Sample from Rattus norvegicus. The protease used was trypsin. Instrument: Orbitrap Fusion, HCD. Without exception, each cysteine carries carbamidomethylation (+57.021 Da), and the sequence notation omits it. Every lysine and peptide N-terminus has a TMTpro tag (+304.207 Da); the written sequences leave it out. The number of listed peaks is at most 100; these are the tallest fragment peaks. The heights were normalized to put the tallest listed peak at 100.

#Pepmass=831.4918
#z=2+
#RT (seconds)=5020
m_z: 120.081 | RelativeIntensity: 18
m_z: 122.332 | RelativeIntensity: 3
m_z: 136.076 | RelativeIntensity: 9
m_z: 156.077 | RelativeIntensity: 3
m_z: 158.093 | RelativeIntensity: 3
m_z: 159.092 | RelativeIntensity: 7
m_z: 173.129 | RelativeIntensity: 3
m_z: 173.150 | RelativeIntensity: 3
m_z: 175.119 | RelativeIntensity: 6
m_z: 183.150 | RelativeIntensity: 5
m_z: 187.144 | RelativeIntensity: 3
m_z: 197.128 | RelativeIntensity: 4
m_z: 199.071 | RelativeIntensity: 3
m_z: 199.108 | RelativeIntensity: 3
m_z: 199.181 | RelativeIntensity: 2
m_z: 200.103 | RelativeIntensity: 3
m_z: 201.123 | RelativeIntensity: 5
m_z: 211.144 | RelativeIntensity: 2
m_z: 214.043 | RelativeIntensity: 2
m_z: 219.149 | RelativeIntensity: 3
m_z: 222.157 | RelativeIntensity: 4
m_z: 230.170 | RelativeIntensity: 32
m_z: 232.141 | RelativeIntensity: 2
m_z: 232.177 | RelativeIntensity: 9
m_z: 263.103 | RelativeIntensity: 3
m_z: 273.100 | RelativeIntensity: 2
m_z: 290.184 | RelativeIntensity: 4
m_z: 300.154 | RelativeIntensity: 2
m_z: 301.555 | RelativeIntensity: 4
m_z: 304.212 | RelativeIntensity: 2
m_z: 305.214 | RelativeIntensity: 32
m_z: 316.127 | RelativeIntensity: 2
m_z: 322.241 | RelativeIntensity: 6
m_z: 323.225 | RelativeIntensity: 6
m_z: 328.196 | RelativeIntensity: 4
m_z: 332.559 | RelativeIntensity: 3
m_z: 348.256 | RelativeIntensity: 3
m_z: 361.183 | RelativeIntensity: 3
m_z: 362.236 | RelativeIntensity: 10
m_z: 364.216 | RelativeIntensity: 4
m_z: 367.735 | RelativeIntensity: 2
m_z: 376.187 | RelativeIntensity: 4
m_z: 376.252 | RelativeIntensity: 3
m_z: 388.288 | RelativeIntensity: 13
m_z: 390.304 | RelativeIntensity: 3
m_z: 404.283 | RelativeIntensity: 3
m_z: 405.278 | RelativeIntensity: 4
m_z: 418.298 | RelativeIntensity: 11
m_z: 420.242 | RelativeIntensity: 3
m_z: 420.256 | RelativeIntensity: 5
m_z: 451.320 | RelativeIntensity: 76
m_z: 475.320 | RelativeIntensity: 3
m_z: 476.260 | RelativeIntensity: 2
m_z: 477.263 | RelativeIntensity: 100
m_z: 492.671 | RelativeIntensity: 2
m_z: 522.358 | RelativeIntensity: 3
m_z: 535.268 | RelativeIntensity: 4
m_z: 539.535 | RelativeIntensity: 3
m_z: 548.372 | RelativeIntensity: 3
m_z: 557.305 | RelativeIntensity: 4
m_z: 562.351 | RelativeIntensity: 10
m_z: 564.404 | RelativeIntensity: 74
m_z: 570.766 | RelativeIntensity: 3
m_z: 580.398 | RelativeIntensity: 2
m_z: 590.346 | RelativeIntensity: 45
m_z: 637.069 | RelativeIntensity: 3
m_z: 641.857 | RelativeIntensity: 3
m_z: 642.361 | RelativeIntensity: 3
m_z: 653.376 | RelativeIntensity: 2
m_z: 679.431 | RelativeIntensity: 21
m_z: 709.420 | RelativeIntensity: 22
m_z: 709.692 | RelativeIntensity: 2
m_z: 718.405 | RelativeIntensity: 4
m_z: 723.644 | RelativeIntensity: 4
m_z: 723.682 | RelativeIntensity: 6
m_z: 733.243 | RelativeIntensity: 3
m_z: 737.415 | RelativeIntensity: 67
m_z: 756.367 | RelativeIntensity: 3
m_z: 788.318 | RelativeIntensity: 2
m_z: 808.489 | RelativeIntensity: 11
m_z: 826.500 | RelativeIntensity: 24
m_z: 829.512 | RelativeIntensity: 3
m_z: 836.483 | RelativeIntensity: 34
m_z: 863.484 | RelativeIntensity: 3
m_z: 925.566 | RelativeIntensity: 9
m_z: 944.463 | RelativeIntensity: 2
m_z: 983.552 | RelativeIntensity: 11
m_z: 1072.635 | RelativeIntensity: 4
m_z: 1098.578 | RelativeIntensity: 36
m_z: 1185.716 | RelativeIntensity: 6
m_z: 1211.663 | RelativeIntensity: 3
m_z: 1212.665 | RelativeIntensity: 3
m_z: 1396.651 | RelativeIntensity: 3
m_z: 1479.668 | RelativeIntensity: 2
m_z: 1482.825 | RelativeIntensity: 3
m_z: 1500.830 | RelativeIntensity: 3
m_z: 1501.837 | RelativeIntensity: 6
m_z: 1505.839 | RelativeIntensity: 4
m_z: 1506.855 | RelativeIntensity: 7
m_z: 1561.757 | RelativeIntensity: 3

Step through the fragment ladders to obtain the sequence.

With m/z 831.4918 and charge 2+, the precursor has a neutral mass of 1660.969 Da.

y-ion series, C-terminus onward, starting at 19.018 (water plus a proton):
y1 451.320: +432.302 = K(+304.21)
y2 564.404: +113.084 = L/I
y3 679.431: +115.027 = D
y4 826.500: +147.069 = F
y5 925.566: +99.066 = V
y6 1072.635: +147.069 = F
y7 1185.716: +113.081 = L/I
From the last y ion to the intact peptide (MH+): 476.26 = a gap that may be D + G, after taking off the terminal +304.21 (this step gives no order)

b ladder, read from the N-terminal end, beginning with a proton (1.007):
b1 362.236: +361.229 = G with the terminal +304.21
b2 477.263: +115.027 = D
b3 590.346: +113.083 = L/I
b4 737.415: +147.069 = F
b5 836.483: +99.068 = V
b6 983.552: +147.069 = F
b7 1098.578: +115.026 = D
b8 1211.663: +113.085 = L/I
Final b -> MH+ less water: 432.30 = K(+304.21)

The matched peptide is GDLFVFDLK, calculated mass 1660.969 Da. Telling L from I takes more than these masses.

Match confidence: very high
Interpreted peaks: 120.081 (immonium F); 263.103 (FD internal); 305.214 (cleaved tag); 362.236 (b1); 376.187 (DLF internal); 451.320 (y1); 477.263 (b2); 562.351 (a3); 564.404 (y2); 590.346 (b3); 642.361 (y8-NH3²⁺); 679.431 (y3); 709.420 (a4); 737.415 (b4); 808.489 (y4-H2O); 826.500 (y4); 836.483 (b5); 925.566 (y5); 983.552 (b6); 1072.635 (y6); 1098.578 (b7); 1185.716 (y7); 1211.663 (b8); 1212.665 (b8 iso1)